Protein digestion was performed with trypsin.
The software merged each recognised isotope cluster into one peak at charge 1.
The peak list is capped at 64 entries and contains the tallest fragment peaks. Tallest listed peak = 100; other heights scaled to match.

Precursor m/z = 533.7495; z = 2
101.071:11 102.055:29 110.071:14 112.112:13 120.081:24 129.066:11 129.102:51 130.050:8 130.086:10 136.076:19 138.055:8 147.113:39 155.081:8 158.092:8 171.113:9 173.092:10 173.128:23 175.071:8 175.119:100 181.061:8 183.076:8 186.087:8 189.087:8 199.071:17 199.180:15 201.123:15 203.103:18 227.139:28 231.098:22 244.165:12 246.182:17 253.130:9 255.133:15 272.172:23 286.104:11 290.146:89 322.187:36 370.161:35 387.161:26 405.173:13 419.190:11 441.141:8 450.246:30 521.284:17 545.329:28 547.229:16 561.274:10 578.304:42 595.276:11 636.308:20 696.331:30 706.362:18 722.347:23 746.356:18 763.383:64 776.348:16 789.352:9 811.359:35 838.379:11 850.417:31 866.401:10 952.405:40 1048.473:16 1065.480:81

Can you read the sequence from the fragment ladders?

The neutral mass is 1065.484 Da for the 2+ precursor at m/z 533.7495.

y series, C-terminal end first, starting from the mass of water plus a proton (19.018):
y1 175.119: +156.101 = R
y2 322.187: +147.068 = F
y3 450.246: +128.059 = Q
y4 578.304: +128.058 = Q
y5 706.362: +128.058 = Q
y6 763.383: +57.021 = G
y7 850.417: +87.034 = S
From the last y ion to the whole peptide (MH+): 216.07 = possibly D + T, or E + S

That gives [216.07 Da]SGQQQFR; these steps do not settle the rest.

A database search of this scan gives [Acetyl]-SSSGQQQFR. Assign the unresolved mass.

216.07: [Acetyl]-SS, 216.075 by calculation
Its calculated mass is 1065.484 Da, and the precursor gives 1065.484.

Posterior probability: 0.99
Fragment annotation:
ion	m/z
immonium Q	101.071
a(1)	102.055
immonium F	120.081
b(1)	130.050
y(1)-NH3	158.092
y(1)	175.119
a(2)	189.087
b(2)-H2O	199.071
b(3)-H2O	286.104
y(2)	322.187
y(3)	450.246
y(4)-NH3	561.274
y(4)	578.304
y(5)	706.362
y(6)-NH3	746.356
y(6)	763.383
y(7)	850.417